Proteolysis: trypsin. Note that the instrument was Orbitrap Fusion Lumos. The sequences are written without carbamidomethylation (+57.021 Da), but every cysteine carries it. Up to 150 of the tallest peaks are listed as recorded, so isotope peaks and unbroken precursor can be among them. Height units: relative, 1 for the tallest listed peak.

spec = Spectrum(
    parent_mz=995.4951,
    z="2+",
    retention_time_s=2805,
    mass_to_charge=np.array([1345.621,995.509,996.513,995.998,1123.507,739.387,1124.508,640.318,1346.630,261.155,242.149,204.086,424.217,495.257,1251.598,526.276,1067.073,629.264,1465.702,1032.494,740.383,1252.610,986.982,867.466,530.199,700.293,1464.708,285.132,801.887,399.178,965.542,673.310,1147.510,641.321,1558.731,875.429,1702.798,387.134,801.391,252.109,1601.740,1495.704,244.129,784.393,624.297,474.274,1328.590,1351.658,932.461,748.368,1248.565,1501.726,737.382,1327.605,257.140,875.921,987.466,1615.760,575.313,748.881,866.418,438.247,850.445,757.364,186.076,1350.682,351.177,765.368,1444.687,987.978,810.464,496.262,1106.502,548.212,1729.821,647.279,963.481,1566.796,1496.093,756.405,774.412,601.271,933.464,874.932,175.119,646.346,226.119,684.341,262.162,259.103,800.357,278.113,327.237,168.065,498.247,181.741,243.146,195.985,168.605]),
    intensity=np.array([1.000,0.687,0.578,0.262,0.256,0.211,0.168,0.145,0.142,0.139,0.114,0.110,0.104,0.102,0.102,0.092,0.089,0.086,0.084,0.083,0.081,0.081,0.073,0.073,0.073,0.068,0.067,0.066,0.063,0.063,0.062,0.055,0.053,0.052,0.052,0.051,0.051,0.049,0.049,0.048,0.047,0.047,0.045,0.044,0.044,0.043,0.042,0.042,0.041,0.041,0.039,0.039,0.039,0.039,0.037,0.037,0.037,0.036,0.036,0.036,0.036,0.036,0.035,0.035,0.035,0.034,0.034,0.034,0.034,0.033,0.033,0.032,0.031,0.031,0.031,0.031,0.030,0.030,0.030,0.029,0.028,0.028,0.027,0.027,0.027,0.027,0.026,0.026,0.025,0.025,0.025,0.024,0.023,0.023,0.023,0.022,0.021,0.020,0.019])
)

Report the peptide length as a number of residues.
Peptide length = 16 residues.

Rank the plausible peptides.
LQFHNVKPECLEAYNK (high, 99%)

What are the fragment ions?
261.155 [y2], 424.217 [y3], 495.257 [y4], 624.297 [y5], 737.382 [y6], 1123.507 [y9], 1251.598 [y10], 1350.682 [y11], 1464.708 [y12], 801.391 [y13++], 874.932 [y14++], 242.149 [b2], 526.276 [b4], 640.318 [b5], 739.387 [b6], 748.368 [b12++], 1729.821 [b14], 243.146 [y2-H2O], 244.129 [y2-NH3], 866.418 [y14-NH3++], 850.445 [b7-NH3], 986.982 [parent-NH3++], 351.177 [int. HNV], 387.134 [int. PEC], 399.178 [int. FHN], 498.247 [int. FHNV], 700.293 [int. PECLEA], 496.262 [y4 isotope], 641.321 [b5 isotope], 801.887 [y13++ isotope], 875.429 [y14++ isotope], 1124.508 [y9 isotope], 1252.610 [y10 isotope], 1465.702 [y12 isotope]
Likely co-fragmented peptide: SMASGGGVPTDEEQATGLER/2 at m/z 996.45, with 175.119 [y1], 548.212 [b7], 575.313 [y5], 646.346 [y6], 647.279 [b8], 774.412 [y7], 1032.494 [y9], 1248.565 [y11], 1345.621 [y12], 1444.687 [y13], 1558.731 [y15], 1615.760 [y16]